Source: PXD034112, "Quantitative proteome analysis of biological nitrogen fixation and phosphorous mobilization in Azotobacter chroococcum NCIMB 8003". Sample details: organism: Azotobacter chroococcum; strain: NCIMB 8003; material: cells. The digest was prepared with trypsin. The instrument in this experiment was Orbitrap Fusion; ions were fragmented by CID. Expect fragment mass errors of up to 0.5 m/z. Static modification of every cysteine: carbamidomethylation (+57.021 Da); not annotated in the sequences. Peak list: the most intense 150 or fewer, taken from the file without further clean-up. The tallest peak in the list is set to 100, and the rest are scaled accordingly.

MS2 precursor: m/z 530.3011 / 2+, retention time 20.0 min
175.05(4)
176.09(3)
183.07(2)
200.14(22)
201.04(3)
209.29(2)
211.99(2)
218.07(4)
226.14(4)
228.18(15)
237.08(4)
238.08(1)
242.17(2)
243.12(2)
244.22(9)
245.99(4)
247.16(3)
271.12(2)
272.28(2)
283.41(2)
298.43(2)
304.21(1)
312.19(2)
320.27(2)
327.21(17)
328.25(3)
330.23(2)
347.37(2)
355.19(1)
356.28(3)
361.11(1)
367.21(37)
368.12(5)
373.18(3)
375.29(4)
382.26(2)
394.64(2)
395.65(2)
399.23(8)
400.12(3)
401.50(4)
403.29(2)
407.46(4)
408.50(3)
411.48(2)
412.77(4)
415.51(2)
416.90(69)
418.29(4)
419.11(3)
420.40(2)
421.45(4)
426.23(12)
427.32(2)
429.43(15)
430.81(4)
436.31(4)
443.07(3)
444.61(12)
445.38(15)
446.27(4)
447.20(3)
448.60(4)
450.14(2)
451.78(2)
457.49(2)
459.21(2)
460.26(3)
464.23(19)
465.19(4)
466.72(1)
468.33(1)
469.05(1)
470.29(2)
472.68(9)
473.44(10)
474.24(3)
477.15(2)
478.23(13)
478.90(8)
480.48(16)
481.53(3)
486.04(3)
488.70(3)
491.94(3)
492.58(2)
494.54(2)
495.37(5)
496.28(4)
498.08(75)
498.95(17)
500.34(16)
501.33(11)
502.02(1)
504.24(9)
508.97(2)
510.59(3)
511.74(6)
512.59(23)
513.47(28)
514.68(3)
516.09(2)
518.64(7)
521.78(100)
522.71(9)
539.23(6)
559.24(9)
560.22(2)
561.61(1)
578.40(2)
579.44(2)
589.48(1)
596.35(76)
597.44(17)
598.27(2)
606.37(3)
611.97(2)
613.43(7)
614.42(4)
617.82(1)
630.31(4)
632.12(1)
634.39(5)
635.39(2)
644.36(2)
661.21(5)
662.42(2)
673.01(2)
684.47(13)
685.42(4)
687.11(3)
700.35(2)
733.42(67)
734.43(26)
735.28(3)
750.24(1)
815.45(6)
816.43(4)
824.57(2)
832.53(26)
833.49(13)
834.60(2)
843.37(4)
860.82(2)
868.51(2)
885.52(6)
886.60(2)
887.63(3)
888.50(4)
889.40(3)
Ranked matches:
1) NIVHGINHR [near certain, 99%]
PTMs: none; Matched intensity: 49%; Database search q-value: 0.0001
Peak labels: 175.05 = y1 | 200.14 = a2 | 228.18 = b2 | 312.19 = y2 | 327.21 = b3 | 367.21 = y6^2 | 416.90 = y7^2 | 426.23 = y3 | 427.32 = y3 13C | 464.23 = b4 | 465.19 = b4 13C | 473.44 = y8^2 | 504.24 = b5-17 | 521.78 = precursor-18^2 | 596.35 = y5 | 597.44 = y5 13C | 634.39 = b6 | 635.39 = b6 13C | 733.42 = y6 | 734.43 = y6 13C | 815.45 = y7-17 | 832.53 = y7 | 833.49 = y7 13C | 868.51 = b8-17 | 885.52 = b8 | 886.60 = b8 13C